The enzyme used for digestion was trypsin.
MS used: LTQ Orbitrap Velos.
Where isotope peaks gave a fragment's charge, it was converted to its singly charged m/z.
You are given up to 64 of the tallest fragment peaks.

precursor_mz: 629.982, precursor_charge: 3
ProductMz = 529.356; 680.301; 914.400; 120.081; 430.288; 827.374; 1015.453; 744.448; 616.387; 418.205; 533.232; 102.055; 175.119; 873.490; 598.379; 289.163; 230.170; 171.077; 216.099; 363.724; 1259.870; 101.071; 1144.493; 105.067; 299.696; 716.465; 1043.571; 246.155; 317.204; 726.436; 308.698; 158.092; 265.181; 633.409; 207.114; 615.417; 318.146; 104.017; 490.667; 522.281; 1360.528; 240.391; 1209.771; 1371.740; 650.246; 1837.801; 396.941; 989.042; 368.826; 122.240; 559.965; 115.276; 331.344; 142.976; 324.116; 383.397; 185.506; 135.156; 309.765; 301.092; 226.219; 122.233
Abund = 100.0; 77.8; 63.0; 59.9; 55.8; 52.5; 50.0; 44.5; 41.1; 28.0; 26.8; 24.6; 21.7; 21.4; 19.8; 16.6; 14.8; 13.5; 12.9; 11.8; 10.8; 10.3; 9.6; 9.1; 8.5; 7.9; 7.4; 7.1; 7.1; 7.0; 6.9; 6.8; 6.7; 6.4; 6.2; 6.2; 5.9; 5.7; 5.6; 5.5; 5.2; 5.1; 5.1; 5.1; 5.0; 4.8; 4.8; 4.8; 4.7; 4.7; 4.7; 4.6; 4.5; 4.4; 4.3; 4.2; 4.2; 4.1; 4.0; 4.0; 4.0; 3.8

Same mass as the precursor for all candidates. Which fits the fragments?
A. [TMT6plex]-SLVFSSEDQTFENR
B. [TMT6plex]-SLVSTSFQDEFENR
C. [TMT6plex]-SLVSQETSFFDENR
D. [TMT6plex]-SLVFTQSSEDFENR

Which one? C, [TMT6plex]-SLVSQETSFFDENR. The matched b and y ions number 7 for A, 8 for B, 15 for C and 7 for D.

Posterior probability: 0.99
Fragment annotation: 101.071 -> imm Q, 102.055 -> imm E, 120.081 -> imm F, 158.092 -> y1-NH3+, 175.119 -> y1+, 216.099 -> internal SQ, 230.170 -> cleaved tag, 289.163 -> y2+, 317.204 -> b1+, 418.205 -> y3+, 430.288 -> b2+, 529.356 -> b3+, 533.232 -> y4+, 598.379 -> b4-H2O+, 616.387 -> b4+, 680.301 -> y5+, 726.436 -> b5-H2O+, 744.448 -> b5+, 827.374 -> y6+, 873.490 -> b6+, 914.400 -> y7+, 1015.453 -> y8+, 1144.493 -> y9+